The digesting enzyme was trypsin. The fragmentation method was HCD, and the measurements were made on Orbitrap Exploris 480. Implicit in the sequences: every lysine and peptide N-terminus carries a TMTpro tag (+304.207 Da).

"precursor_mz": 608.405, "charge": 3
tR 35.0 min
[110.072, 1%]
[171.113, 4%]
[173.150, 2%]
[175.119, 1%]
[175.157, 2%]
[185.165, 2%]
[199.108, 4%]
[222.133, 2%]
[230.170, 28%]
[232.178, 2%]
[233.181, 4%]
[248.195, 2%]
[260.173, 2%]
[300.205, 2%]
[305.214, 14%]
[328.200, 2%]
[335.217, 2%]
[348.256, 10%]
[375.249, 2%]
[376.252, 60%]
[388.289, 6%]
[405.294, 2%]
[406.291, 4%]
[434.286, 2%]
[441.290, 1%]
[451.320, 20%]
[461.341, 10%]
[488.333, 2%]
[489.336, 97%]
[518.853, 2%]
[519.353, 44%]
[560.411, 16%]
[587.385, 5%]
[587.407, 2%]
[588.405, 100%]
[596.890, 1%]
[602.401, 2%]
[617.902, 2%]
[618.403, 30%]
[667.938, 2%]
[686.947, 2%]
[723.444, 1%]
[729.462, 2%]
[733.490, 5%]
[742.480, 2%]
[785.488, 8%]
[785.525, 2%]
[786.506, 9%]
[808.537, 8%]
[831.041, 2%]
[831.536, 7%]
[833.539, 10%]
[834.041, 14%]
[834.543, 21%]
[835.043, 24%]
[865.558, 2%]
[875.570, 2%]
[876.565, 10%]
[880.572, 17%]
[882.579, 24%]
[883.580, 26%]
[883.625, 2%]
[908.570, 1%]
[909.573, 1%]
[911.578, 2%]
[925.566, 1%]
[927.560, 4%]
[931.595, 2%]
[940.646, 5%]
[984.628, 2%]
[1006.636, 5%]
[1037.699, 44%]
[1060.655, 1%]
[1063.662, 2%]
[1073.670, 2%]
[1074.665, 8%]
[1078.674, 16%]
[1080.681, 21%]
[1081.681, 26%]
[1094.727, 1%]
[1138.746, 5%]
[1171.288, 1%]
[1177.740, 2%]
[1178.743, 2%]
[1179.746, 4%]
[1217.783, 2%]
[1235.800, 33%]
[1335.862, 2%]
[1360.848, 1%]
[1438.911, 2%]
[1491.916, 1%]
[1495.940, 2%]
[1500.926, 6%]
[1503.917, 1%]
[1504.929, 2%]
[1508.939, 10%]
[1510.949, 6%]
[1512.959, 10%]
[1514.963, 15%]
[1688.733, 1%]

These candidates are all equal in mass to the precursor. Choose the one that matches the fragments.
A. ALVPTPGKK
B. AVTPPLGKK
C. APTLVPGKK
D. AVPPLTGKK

Result: A, ALVPTPGKK. Ion types: b and y; matched: 14 for A, 5 for B, 8 for C and 5 for D.

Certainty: very strong, 99%
Fragment ions:
171.113 → internal-PT-CO
199.108 → internal-PT
305.214 → intact tag
348.256 → a1
376.252 → b1
451.320 → y1
461.341 → a2
489.336 → b2
519.353 → y4^2
560.411 → a3
587.385 → internal-PGK
588.405 → b3
602.401 → parent-H2O^3
618.403 → y6^2
667.938 → y7^2
686.947 → b8^2
785.488 → internal-PTPGK
786.506 → b5
883.625 → y2
940.646 → y3
1037.699 → y4
1138.746 → y5
1217.783 → y6-H2O
1235.800 → y6